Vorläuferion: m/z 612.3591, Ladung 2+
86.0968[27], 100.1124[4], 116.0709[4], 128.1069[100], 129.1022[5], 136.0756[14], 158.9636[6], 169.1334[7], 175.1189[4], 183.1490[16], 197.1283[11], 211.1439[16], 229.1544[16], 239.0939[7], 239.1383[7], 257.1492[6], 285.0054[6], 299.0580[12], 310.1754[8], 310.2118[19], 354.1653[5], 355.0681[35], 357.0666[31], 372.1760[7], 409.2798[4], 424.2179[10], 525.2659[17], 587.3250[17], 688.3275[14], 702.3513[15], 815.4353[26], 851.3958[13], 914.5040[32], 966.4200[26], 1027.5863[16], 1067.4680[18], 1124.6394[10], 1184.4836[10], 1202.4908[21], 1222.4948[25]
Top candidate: VPIVLDGAGINR
Conf.: very strong, 99%
PTMs: none | Calculated mass: 1222.7034 Da | Bond coverage: 7 of 11 | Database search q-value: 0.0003 | Protein match: Putative ATPase/GTPase, AAA15 family (NCAV_1013, A0A2K5ARB5) | Location: 259-270 | Measured neutral mass: 1222.704 Da
Peak identities:
86.0968[27] <imm L/I>, 100.1124[4] <?>, 116.0709[4] <?>, 128.1069[100] <?>, 129.1022[5] <?>, 136.0756[14] <?>, 158.9636[6] <?>, 169.1334[7] <a2>, 175.1189[4] <y1>, 183.1490[16] <?>, 197.1283[11] <b2>, 211.1439[16] <?>, 229.1544[16] <?>, 239.0939[7] <?>, 239.1383[7] <?>, 257.1492[6] <?>, 285.0054[6] <?>, 299.0580[12] <?>, 310.1754[8] <?>, 310.2118[19] <b3>, 354.1653[5] <?>, 355.0681[35] <?>, 357.0666[31] <?>, 372.1760[7] <?>, 409.2798[4] <b4>, 424.2179[10] <?>, 525.2659[17] <?>, 587.3250[17] <y6>, 688.3275[14] <?>, 702.3513[15] <y7>, 815.4353[26] <y8>, 851.3958[13] <?>, 914.5040[32] <y9>, 966.4200[26] <?>, 1027.5863[16] <y10>, 1067.4680[18] <?>, 1124.6394[10] <y11>, 1184.4836[10] <?>, 1202.4908[21] <?>, 1222.4948[25] <?>

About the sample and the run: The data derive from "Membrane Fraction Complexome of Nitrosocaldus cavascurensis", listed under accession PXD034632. Sample origin: Candidatus Nitrosocaldus cavascurensis. Recorded for this sample: material: cell membrane fraction; medium: freshwater medium with 1 mM ammonium chloride and 1 mM pyruvate; setting: bioreactor batch culture at 68 °C, pH 7.0; extract: n-dodecyl-beta-D-maltoside solubilized membrane proteins, blue-native PAGE gel bands. Cleaved with trypsin. Tandem mass spectra were obtained on Q Exactive HF. Where isotope peaks gave a fragment's charge, it was converted to its singly charged m/z.